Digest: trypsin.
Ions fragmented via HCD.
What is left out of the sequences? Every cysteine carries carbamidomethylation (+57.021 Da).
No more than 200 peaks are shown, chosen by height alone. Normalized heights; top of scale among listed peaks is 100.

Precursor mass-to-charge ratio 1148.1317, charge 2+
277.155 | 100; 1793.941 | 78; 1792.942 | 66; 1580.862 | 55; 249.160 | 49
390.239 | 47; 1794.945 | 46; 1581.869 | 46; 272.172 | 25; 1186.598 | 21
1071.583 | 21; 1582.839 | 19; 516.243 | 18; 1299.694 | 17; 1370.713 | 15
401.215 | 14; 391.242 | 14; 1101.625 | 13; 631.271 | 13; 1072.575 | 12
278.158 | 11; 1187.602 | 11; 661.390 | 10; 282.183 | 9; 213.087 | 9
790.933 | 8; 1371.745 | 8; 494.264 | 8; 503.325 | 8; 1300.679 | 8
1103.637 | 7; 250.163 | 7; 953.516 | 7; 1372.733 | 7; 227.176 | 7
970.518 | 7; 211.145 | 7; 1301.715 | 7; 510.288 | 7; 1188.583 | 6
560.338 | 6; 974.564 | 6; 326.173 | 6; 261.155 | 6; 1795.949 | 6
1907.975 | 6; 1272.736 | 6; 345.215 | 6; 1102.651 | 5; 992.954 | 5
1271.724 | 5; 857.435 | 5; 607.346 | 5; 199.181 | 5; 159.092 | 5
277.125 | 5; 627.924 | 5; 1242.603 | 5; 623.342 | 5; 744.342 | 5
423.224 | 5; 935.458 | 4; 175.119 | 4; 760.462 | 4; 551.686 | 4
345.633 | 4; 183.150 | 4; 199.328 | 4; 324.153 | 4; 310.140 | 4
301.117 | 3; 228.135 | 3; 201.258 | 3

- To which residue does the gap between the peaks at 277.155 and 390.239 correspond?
  Delta = 113.084; match: leucine or isoleucine (L/I) (residue mass 113.084).

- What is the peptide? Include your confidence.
  YIILPDPLALDTLLIDDEPR
Probability correct: 99%

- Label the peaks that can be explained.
  y_1 175.12
internal LP-CO 183.15
internal II-CO 199.18
internal LP 211.15
internal PD 213.09
internal II 227.18
a_2 249.16
a_2 isotope 250.16
y_2 272.17
b_2 277.16
b_2 isotope 278.16
internal PLA 282.18
internal PDP 310.14
internal LPD 326.17
b_3 390.24
b_3 isotope 391.24
y_3 401.22
internal LPDP 423.22
internal PDPLA 494.26
b_4 503.33
y_4 516.24
internal PDPLAL 607.35
y_5 631.27
y_14^2 790.93
y_7 857.44
y_17^2 953.52
y_8 970.52
y_9 1071.58
y_10 1186.60
y_10 isotope 1187.60
y_11 1299.69
y_12 1370.71
y_14 1580.86
y_14 isotope 1581.87
y_16 1792.94
y_16 isotope 1793.94
y_16 2nd isotope 1794.95
y_16 3rd isotope 1795.95
Apparently also in the isolation window: DQGGINNPPESLVFDGENTWGIGANVVTSLVNK (3+), giving y_2 261.16, b_3 301.12, y_5 560.34, y_6 661.39, y_7 760.46, y_11 1101.63